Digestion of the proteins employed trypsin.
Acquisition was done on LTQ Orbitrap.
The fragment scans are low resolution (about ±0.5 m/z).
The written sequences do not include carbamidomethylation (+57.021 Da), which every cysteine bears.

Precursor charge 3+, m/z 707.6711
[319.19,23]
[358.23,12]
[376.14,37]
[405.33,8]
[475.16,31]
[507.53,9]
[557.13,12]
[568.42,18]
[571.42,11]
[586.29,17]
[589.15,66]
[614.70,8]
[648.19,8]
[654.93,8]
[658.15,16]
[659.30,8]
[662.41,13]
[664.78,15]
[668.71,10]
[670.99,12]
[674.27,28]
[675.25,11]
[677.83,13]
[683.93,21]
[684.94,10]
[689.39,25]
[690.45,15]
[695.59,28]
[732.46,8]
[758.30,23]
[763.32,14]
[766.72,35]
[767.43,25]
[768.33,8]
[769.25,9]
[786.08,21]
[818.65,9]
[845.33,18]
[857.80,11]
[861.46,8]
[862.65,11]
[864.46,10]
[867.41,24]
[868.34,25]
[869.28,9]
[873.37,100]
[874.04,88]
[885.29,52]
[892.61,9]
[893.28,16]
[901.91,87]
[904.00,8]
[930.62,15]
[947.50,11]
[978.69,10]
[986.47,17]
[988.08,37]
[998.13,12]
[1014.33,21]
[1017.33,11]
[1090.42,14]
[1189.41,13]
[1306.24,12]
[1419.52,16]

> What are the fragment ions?
y3	319.19
y4	376.14
y5	475.16
y6	589.15
b5	586.29
b7	786.08
b8	885.29
b9	1014.33
b9++	507.53
b12	1419.52
b13++	766.72
b15++	873.37
b16++	901.91
b17++	930.62
b18++	988.08
b7-NH3	769.25
b8-H2O	867.41
b8-NH3	868.34
b15-H2O++	864.46
b8-NH3 iso1	869.28

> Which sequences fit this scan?
EDNNLSLVEYELINVGGDQ (99%)

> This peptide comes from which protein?
Uncharacterized protein At4g28440 (At4g28440, O49453), residues 135 to 153.